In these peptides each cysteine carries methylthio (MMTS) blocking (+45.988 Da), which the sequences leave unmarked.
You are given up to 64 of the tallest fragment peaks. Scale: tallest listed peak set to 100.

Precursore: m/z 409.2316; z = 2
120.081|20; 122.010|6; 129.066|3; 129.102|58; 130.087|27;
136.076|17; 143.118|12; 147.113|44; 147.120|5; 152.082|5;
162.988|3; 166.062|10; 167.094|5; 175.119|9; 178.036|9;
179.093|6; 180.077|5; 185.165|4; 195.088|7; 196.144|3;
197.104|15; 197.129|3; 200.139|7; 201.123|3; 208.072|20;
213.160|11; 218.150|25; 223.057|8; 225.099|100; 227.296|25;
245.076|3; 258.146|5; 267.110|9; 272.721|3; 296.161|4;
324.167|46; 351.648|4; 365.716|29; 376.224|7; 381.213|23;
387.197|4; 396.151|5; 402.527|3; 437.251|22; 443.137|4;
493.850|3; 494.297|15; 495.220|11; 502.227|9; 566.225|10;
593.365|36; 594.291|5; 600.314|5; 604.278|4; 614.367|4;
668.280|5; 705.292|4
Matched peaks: 147.113: y1 +K; 218.150: y2 +A; 381.213: y3 +Y; 494.297: y4 +I; 593.365: y5 +V; 365.716: y6(2+) +H; 225.099: b2 +SH; 324.167: b3 +V; 437.251: b4 +I; 600.314: b5 +Y; 129.102: y1-H2O; 130.087: y1-NH3; 200.139: y2-H2O; 201.123: y2-NH3; 197.104: a2; 185.165: VI-CO internal; 213.160: VI internal; 376.224: VIY internal; 136.076: immonium Y
Ranked matches:
- SHVIYAK (confident, 99%)
Chemical formula: C38H60N10O10 | Calculated mass: 816.4494 Da | Mass error: -0.9 ppm | Matched intensity: 65% | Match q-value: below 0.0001 | Measured neutral mass: 816.449 Da

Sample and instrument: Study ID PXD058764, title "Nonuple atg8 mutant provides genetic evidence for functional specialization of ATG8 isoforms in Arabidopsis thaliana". Organism of origin: Arabidopsis thaliana. Sample conditions: strain: Col-0; material: seedlings, 7-day-old; extract: streptavidin pull-down of biotinylated proteins, on-bead trypsin digest. Proteins were digested with trypsin. Measured on Orbitrap Exploris 480 (HCD).